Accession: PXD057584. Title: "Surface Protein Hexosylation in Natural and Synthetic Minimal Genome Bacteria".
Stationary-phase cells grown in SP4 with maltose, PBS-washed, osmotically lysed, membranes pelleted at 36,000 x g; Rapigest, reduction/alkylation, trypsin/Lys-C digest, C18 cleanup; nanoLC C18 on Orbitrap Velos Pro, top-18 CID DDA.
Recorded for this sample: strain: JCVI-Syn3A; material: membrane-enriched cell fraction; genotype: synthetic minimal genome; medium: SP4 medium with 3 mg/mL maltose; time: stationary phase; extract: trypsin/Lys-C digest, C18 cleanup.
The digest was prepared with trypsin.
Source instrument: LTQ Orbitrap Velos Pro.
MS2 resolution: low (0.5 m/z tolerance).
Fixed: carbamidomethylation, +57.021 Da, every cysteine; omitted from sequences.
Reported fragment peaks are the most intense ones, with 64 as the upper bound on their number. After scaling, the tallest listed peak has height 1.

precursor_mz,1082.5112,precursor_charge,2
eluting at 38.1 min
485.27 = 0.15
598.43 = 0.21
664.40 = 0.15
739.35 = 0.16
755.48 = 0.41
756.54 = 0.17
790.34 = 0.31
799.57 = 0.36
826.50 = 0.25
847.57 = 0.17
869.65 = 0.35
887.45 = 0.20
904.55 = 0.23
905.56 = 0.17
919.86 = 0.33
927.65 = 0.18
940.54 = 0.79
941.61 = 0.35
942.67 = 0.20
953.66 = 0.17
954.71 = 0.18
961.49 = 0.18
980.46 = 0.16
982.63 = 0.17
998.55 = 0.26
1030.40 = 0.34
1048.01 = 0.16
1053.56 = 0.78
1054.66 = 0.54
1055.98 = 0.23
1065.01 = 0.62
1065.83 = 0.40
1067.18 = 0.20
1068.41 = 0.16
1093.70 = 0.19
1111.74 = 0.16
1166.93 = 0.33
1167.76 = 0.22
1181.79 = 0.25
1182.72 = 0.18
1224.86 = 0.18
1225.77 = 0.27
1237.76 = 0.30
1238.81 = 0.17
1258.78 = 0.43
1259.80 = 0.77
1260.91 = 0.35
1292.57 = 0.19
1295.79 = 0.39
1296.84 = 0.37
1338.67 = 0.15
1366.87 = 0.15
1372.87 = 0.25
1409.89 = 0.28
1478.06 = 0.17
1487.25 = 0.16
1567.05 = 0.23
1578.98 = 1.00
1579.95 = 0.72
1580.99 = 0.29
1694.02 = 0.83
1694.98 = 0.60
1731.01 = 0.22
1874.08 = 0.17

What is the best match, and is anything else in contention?
EELVDPDEAILNANSTYDR [0.90]

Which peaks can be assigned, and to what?
755.48 = y6, 756.54 = y6 isotope, 790.34 = y14++, 826.50 = y7, 847.57 = y15++, 927.65 = b8, 940.54 = y8, 941.61 = y8 isotope, 953.66 = y17++, 980.46 = b9-H2O, 998.55 = b9, 1053.56 = y9, 1054.66 = y9 isotope, 1093.70 = b10-H2O, 1111.74 = b10, 1166.93 = y10, 1167.76 = y10 isotope, 1224.86 = b11, 1237.76 = y11, 1238.81 = y11 isotope, 1338.67 = b12, 1366.87 = y12, 1409.89 = b13, 1578.98 = y14, 1579.95 = y14 isotope, 1694.02 = y15, 1694.98 = y15 isotope

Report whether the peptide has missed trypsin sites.
No missed sites.